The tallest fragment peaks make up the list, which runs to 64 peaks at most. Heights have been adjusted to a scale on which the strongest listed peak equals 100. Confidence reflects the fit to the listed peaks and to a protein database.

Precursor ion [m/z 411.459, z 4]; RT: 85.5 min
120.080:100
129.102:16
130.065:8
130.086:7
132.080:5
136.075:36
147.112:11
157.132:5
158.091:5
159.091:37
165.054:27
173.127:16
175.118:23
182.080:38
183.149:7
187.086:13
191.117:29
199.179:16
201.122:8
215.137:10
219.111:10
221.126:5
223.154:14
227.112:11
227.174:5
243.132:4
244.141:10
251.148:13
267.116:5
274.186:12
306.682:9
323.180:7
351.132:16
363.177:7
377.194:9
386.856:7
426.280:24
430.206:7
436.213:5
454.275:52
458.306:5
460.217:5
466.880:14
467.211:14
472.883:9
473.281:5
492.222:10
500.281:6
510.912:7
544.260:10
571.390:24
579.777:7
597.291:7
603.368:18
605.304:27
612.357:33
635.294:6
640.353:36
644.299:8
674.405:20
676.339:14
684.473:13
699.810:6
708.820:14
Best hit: IIEEAPAPGINPEVR + a calcium ion in place of two protons (+37.947 Da) (site open) [40%]
Peak assignments:
175.12: y1
274.19: y2
460.22: y8++
544.26: y10++
579.78: y11++
644.30: y12++
708.82: y13++
227.17: b2
158.09: y1-NH3
635.29: y12-H2O++
699.81: y13-H2O++
199.18: a2

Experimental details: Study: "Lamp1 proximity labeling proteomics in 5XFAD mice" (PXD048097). The sample originates from Mus musculus. Sample conditions: treatment: proximity labeling with Lamp1 bait. The proteins underwent trypsin digestion. Recorded with HCD fragmentation (instrument: Q Exactive).